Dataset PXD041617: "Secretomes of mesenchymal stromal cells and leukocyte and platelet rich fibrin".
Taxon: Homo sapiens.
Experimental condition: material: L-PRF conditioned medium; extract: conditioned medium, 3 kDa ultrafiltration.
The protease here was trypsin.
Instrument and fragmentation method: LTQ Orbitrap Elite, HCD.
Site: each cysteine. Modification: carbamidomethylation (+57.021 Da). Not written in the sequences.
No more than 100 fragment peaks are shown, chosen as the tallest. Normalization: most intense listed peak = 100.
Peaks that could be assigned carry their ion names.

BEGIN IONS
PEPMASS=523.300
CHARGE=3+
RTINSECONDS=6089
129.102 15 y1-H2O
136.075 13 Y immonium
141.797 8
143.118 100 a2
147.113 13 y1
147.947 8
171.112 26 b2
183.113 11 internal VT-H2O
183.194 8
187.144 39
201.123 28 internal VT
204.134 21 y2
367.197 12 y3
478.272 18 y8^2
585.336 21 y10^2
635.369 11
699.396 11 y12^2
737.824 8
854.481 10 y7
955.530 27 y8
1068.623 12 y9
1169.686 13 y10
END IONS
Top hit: GLEVTITARFLYGK
Confidence: firm
Monoisotopic mass: 1566.8770 Da
Share of listed intensity explained: 81%
Bond coverage: 8 of 13
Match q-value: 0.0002
From protein: Complement C3 (C3, P01024)
Observed mass: 1566.878 Da
Order not shown by the fragments: G1-L2, E3-V4, A8-L11